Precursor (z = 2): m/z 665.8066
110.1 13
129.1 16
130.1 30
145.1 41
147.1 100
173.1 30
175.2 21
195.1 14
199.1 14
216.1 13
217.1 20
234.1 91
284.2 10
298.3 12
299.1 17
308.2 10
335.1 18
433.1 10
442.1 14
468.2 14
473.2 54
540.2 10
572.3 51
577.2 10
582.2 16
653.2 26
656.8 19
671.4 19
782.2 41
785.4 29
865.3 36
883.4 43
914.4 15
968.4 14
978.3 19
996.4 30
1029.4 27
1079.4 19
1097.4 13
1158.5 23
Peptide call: HGLC(+57.02)NAETLTSQ (99%)
Modified residues: carbamidomethylation on C4; Monoisotopic mass: 1329.5983 Da; Cleavages seen: 10 of 11; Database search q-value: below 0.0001
Matched peaks: y1 147.1, y2 234.1, b8 883.4, b7 782.2, b8-H2O 865.3, y1-NH3 130.1, b9 996.4, b6 653.2, y2-NH3 217.1, b10-H2O 1079.4, precursor-H2O++ 656.8, y3 335.1, y1-H2O 129.1, b5 582.2, b8++ 442.1, a9 968.4, b2 195.1, b4 468.2, b10 1097.4, y2-H2O 216.1, b3 308.2

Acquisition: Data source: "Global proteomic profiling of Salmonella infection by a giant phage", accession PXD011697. Origin (species): Salmonella phage SPN3US. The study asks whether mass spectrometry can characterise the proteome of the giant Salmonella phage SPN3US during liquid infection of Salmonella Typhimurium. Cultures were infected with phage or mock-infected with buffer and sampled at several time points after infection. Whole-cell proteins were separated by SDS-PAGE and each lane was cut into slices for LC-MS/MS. Experimental condition: material: cells; medium: M9CA medium with glucose. The digestion used trypsin. MS used: Orbitrap Fusion Lumos. Low-resolution MS/MS; allow 0.5 m/z on fragment masses.